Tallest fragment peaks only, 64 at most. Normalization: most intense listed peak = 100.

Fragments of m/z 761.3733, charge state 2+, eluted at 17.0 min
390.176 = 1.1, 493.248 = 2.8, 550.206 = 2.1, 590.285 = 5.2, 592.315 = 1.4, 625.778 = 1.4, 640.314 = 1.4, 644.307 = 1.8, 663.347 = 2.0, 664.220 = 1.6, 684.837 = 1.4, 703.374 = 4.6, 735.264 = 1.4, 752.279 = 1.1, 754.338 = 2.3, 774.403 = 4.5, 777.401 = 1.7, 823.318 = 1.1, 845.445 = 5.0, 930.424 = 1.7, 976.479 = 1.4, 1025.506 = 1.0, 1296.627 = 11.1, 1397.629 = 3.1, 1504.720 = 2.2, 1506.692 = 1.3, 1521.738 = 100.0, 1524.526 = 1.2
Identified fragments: 493.248 -> y4+; 592.315 -> y5+; 644.307 -> b7+; 663.347 -> y6+; 777.401 -> y7+; 930.424 -> b10+; 1025.506 -> y9+; 1296.627 -> y12+; 1521.738 -> prec+
Candidate: PGAPSSFTNAVGNFR
Chance of being right: 90%
Modifications: none
Monoisotopic mass: 1520.7372 Da
Explained intensity: 74%
Backbone bonds with an ion: 7 of 14
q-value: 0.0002
Protein: TPR repeat-containing protein (Amuc_1776, B2UMN8)
Position in protein: 273-287
Taxon: Akkermansia muciniphila

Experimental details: organism=Akkermansia muciniphila ATCC BAA-835. Sample conditions: strain: ATCC BAA-835; treatment: monoculture; medium: BHI base medium; material: cell pellet; time: 24 h. Enzymatic digestion was performed using trypsin. Spectrometer: timsTOF Pro.